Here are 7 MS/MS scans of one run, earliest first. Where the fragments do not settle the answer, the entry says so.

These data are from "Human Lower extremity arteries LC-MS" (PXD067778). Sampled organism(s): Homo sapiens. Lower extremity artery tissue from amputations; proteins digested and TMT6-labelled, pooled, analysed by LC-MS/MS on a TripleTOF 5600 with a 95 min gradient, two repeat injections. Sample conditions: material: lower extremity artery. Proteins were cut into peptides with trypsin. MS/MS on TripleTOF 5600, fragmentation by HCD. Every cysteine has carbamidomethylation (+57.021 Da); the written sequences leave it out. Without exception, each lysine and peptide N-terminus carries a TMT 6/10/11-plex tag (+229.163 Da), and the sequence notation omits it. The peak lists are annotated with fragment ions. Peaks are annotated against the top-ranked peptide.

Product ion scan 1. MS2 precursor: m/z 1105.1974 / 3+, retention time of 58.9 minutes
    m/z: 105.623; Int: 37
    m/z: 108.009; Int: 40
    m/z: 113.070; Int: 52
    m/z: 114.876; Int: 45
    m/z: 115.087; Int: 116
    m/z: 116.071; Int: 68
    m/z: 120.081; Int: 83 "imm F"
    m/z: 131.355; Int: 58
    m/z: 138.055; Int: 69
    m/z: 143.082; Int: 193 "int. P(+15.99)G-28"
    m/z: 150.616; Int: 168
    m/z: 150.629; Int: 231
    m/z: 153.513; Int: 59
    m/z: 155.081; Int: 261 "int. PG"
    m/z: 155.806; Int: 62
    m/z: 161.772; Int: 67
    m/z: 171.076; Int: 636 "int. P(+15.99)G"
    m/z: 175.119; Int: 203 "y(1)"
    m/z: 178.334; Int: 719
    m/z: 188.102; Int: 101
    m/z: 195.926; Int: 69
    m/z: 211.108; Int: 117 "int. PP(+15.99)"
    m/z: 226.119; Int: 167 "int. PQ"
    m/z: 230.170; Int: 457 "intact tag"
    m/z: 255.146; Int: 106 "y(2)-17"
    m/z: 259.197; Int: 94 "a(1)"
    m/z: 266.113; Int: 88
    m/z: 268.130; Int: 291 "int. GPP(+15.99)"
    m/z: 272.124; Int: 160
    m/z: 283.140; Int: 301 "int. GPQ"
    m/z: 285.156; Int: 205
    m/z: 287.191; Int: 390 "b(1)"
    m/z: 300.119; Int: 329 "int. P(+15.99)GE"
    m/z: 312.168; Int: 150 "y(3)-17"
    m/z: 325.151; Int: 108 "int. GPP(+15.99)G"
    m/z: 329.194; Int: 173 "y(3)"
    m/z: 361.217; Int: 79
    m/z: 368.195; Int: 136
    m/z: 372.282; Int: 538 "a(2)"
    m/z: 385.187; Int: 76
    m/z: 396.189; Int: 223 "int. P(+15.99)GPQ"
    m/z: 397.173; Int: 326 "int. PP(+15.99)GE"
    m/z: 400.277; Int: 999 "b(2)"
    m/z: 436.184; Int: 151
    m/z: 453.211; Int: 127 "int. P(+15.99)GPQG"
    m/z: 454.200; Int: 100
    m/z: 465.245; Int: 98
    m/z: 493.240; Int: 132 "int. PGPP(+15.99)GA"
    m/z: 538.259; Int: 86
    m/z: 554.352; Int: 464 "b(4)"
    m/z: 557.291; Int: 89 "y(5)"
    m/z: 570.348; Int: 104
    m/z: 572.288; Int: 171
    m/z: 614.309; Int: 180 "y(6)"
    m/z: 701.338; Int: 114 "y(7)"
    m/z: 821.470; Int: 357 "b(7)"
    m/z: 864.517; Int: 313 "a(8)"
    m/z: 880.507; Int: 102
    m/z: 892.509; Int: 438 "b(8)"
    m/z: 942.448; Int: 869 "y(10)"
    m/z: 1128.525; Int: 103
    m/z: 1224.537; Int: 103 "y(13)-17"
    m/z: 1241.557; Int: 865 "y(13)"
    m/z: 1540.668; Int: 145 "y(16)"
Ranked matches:
1. GLPGPP(+15.99)GAP(+15.99)GPQGFQGPP(+15.99)GEP(+15.99)GEP(+15.99)GASGPMGPR	30%
2. GLP(+15.99)GPPGAP(+15.99)GPQGFQGPP(+15.99)GEP(+15.99)GEP(+15.99)GASGPMGPR	5%

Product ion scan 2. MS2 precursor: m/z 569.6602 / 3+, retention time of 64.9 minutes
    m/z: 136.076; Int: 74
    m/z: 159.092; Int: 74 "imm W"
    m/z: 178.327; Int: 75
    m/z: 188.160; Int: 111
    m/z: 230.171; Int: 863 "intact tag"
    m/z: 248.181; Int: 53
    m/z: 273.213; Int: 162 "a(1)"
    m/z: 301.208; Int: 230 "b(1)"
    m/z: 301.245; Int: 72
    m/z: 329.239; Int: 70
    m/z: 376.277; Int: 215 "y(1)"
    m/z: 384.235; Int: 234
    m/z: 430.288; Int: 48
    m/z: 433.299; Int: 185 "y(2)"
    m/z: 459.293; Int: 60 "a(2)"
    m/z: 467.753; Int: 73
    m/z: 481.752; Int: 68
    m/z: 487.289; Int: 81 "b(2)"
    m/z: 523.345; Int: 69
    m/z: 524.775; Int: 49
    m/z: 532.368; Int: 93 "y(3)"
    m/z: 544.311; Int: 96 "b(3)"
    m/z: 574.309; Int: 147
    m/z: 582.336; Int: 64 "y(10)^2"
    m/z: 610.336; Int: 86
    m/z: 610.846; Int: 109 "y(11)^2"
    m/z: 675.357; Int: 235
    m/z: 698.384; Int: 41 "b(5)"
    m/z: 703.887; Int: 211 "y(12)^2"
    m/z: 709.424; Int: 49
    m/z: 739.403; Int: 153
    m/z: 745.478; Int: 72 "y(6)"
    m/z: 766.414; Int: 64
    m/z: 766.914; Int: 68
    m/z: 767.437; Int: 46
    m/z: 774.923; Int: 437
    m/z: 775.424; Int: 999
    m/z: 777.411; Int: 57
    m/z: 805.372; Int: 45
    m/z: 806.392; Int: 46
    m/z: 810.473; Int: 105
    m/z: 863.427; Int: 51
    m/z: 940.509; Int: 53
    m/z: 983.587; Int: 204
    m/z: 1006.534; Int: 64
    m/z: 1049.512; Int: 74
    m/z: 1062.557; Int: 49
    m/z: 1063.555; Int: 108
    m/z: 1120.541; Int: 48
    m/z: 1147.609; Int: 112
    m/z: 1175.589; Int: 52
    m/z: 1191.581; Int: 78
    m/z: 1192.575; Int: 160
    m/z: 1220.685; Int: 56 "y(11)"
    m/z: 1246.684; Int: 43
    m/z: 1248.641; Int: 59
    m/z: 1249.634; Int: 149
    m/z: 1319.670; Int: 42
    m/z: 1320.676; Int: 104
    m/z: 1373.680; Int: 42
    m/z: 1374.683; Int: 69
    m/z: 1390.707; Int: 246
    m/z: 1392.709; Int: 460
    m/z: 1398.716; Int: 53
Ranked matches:
1. AWGPGLEGGVVGK with a sodium ion in place of a proton (+21.982 Da) (unlocalised)	90%

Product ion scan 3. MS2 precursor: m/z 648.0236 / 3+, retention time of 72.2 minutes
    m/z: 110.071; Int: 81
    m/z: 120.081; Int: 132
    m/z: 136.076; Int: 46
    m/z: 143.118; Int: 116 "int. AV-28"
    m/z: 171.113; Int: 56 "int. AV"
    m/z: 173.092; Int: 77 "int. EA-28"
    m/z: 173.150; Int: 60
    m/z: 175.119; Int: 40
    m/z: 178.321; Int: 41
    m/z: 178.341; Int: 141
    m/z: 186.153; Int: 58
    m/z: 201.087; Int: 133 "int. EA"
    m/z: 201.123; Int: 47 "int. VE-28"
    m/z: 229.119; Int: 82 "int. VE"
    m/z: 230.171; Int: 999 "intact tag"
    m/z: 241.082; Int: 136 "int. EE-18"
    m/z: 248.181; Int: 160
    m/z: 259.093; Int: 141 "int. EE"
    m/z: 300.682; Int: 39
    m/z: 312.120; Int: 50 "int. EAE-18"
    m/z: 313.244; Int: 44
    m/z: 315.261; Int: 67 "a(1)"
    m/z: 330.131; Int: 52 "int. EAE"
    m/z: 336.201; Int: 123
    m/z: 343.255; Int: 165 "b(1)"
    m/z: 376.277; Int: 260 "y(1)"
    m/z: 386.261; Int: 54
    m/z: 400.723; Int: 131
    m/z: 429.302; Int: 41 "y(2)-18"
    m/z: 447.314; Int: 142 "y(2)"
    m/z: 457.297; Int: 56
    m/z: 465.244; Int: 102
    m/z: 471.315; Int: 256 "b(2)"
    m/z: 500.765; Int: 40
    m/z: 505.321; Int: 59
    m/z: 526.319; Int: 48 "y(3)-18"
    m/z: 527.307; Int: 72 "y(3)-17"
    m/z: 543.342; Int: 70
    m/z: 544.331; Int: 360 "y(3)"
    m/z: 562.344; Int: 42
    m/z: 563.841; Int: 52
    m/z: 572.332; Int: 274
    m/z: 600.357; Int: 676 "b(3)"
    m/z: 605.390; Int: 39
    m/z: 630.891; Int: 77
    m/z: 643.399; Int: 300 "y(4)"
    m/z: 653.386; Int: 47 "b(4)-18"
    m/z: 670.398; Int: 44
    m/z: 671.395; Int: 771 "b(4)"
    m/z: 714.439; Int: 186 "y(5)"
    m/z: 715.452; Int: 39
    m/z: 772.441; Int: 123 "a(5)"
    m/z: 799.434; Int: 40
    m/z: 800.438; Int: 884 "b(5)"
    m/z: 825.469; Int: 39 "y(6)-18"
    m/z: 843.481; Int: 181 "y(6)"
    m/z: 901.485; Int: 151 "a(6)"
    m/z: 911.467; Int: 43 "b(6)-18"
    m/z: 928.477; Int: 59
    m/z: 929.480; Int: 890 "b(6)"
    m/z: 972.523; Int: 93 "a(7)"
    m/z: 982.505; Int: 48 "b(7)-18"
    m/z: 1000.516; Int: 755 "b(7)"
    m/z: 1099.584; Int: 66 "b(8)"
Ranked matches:
1. LQEAEEAVEAVN(-17.03)AK	75%

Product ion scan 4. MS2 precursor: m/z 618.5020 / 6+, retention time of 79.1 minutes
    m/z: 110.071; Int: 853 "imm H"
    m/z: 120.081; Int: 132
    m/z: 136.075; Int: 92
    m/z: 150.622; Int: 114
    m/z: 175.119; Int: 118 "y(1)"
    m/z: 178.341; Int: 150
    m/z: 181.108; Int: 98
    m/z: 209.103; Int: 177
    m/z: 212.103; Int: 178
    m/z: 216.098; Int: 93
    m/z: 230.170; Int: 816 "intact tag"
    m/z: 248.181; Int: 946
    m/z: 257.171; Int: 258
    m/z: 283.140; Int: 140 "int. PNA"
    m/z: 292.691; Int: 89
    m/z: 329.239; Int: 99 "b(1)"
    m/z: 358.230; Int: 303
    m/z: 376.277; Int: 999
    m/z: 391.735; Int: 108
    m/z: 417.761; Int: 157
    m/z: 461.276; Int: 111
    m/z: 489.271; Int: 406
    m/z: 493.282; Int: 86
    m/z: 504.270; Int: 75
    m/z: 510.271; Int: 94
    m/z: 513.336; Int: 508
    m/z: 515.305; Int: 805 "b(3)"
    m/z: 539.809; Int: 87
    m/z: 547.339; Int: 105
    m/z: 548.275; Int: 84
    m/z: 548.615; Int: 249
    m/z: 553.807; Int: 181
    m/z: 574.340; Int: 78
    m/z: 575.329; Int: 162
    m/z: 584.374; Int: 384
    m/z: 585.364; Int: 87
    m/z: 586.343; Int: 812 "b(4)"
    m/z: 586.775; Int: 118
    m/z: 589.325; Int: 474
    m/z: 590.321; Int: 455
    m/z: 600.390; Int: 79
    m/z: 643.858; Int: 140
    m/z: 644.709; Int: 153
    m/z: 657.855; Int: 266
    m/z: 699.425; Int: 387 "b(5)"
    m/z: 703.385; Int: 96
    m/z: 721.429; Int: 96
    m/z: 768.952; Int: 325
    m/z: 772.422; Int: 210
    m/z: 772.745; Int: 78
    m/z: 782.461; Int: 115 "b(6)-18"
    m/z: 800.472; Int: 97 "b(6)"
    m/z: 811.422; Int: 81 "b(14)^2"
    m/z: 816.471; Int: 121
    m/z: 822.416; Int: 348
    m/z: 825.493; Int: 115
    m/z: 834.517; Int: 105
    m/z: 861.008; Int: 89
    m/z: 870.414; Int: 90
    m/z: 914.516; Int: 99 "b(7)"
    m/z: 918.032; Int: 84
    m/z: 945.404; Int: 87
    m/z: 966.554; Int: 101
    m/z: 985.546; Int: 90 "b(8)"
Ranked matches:
1. VADALTNAVAHVDDMPNALS(-18.01)ALSDLHAHKLR	15%
2. VADALTNAVAHVDDMPNALSALS(-18.01)DLHAHKLR	15%
3. VADALTNAVAHVDDMPNALSALSD(-18.01)LHAHKLR	5%

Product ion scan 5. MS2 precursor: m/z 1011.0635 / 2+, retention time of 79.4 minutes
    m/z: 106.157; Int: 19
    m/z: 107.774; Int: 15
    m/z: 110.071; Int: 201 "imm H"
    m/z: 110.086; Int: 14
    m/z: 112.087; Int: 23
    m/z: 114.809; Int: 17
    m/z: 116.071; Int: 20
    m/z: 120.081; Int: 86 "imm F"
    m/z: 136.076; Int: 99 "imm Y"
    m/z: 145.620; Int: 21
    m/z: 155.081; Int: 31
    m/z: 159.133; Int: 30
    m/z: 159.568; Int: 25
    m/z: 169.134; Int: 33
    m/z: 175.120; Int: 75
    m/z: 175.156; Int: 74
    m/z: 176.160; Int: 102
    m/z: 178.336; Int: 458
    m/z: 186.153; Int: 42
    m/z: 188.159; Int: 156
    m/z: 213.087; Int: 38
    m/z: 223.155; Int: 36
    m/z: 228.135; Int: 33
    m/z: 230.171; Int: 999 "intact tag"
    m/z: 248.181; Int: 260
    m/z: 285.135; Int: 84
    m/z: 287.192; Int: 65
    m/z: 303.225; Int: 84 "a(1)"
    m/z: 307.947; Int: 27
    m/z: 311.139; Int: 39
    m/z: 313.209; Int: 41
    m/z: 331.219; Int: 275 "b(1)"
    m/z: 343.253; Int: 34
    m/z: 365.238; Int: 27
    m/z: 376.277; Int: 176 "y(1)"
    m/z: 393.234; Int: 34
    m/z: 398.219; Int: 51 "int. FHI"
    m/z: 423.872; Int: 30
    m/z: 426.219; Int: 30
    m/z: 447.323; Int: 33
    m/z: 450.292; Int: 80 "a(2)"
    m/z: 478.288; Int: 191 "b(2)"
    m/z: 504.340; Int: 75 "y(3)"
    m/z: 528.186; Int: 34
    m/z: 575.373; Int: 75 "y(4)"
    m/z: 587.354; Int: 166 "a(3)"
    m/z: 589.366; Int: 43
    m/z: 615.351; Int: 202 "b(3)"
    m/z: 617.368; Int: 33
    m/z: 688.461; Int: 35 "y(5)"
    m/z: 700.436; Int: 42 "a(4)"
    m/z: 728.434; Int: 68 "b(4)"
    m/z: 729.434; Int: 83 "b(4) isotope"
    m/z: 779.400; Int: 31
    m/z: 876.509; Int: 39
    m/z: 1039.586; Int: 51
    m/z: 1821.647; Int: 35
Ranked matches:
1. TFHIFYYMIAGAK via the M+1 peak	99%
Backbone bonds with an ion: 8 of 12

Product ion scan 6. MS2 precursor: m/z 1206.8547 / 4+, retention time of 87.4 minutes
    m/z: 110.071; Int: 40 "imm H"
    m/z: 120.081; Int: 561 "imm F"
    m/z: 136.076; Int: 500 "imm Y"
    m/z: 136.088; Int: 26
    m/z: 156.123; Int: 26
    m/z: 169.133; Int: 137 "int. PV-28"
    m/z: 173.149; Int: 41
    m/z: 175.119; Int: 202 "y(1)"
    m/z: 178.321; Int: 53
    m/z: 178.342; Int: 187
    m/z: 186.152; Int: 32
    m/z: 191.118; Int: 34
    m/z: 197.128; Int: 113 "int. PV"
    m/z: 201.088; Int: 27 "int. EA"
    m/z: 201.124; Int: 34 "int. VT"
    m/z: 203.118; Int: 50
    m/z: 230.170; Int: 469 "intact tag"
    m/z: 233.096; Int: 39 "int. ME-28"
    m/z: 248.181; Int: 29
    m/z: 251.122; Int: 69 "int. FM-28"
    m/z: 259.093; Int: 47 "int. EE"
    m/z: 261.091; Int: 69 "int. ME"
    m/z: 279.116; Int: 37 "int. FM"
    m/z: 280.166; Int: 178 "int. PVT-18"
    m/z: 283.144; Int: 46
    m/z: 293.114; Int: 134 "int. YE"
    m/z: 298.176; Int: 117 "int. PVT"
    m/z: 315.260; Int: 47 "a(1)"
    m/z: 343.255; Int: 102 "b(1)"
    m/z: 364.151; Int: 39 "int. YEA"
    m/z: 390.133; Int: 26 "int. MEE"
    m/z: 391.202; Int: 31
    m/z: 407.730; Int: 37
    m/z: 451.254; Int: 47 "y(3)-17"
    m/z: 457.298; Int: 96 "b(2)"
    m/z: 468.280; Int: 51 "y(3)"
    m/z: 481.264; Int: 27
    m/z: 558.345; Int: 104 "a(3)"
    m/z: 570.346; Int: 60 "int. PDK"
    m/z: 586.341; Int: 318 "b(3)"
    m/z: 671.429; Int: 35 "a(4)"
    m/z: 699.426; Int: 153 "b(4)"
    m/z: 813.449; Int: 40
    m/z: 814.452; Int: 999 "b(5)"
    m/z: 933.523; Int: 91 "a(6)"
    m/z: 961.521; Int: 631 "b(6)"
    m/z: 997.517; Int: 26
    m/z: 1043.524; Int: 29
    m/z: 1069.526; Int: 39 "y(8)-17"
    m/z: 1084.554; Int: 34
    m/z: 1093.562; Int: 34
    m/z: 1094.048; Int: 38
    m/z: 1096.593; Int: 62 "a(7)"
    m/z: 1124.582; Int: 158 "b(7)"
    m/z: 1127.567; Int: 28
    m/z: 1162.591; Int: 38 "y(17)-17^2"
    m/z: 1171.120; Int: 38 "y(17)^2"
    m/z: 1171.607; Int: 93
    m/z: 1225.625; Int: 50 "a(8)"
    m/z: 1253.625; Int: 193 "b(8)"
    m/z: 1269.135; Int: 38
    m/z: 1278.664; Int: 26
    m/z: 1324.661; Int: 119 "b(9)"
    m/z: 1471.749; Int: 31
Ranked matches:
1. LNEIDFYEAFMEEPVTIPDKPNSEEEIVNFVEEHRR via the M+1 peak	45%
2. LNEIDFYEAFMEEPVTIPDKPN(+0.98)SEEEIVNFVEEHRR	25%
3. LNEIDFYEAFMEEPVTIPDKPNSEEEIVN(+0.98)FVEEHRR	10%

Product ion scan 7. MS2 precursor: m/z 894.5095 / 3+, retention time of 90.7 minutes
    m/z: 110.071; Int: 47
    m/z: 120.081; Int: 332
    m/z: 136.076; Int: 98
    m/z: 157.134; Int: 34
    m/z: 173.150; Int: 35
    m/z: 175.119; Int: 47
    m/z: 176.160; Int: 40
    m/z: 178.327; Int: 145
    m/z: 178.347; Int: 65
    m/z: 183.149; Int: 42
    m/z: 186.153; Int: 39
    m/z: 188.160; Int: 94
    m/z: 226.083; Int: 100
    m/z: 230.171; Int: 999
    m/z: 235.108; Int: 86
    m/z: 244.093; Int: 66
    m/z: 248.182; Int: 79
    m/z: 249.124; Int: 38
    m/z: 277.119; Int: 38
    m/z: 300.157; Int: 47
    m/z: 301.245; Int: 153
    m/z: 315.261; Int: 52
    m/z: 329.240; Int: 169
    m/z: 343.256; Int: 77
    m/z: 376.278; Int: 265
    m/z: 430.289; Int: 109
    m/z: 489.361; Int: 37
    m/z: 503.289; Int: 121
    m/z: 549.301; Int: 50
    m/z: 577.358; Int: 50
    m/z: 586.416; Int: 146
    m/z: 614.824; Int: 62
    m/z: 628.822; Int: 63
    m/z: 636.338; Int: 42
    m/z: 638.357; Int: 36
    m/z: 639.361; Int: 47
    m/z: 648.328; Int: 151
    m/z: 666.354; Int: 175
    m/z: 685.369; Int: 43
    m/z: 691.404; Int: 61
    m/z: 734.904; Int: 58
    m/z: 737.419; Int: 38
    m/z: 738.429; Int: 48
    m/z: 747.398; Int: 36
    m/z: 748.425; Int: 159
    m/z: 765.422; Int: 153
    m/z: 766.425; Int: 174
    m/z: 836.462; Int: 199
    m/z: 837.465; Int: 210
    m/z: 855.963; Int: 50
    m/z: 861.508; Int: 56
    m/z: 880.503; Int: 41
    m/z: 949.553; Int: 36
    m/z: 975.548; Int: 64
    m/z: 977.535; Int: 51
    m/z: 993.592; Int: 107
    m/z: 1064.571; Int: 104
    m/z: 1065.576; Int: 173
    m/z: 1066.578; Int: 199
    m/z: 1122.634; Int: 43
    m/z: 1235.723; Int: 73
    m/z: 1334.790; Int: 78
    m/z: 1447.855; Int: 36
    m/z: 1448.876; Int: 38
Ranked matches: unknown